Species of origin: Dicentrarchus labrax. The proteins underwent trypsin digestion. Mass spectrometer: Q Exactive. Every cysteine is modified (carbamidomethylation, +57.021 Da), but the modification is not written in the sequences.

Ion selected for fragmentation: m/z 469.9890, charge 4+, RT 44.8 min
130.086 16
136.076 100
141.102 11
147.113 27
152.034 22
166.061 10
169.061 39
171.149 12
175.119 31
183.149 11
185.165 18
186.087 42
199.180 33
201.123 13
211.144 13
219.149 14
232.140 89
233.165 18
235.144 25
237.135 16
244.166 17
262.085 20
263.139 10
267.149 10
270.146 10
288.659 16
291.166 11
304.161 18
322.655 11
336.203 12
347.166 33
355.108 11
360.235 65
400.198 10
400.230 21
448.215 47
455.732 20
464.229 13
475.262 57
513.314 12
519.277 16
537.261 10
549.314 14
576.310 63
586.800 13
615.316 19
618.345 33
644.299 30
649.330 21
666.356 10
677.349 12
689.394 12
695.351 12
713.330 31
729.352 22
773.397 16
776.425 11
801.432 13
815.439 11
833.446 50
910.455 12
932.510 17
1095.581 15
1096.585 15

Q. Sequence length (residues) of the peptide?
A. Number of residues: 17.

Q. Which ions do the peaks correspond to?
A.
  136.08 imm(Y)
  360.24 y3
  576.31 y5
  475.26 y4
  833.45 y8
  186.09 b2
  169.06 b2-17
  147.11 y1
  455.73 y16(4+)
  932.51 y9
  288.66 y5(2+)
  130.09 y1-17
  1096.59 y10 iso1
  1095.58 y10
  910.46 y16(2+)
  689.39 y6
  336.20 internal VVH
  815.44 y8-18
  776.43 y7
  666.36 y12(2+)
  400.20 internal VHY

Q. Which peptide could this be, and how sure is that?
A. GQTCVVHYVGSLTDGRK
Conf.: 0.99